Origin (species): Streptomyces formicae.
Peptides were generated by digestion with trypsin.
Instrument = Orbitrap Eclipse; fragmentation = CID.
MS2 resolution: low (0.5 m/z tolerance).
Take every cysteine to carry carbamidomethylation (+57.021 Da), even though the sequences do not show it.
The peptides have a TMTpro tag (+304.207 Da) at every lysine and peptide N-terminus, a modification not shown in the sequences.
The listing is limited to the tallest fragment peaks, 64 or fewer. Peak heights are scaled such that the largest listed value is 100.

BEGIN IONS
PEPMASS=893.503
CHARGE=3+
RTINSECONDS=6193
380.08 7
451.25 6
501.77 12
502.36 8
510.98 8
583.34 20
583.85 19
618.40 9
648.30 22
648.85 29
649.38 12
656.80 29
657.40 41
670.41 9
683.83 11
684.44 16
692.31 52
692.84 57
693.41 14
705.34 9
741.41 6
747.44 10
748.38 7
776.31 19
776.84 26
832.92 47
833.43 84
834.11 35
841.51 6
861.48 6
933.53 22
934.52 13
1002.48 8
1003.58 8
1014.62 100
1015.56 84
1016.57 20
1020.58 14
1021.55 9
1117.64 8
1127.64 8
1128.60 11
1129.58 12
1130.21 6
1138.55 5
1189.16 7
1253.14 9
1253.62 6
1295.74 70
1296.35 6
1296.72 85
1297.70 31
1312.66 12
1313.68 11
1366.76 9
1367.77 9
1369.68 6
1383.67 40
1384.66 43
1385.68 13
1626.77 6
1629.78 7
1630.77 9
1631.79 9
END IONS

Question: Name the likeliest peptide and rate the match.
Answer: TVLESVSYEAPAIPIVSTLTGAR - confident

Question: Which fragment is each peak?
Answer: b7++ at 510.98 | b3 or y6 at 618.40 | y13++ at 648.85 | b9++ at 656.80 | y14++ at 683.83 | b10++ at 692.31 | y7 at 705.34 | b4 at 747.44 | b12++ at 776.84 | b13++ at 833.43 | b6 at 933.53 | b6 isotope at 934.52 | b7-H2O at 1002.48 | y10 at 1014.62 | b7 at 1020.58 | b7 isotope at 1021.55 | y11 at 1127.64 | b19-H2O++ or b19-NH3++ at 1129.58 | b20++ at 1189.16 | b22++ at 1253.14 | y13 at 1295.74 | b9 at 1312.66 | b9 isotope at 1313.68 | y14 at 1366.76 | y14 isotope at 1367.77 | b10 at 1383.67 | b10 isotope at 1384.66

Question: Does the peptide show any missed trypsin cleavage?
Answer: Missed sites: 0.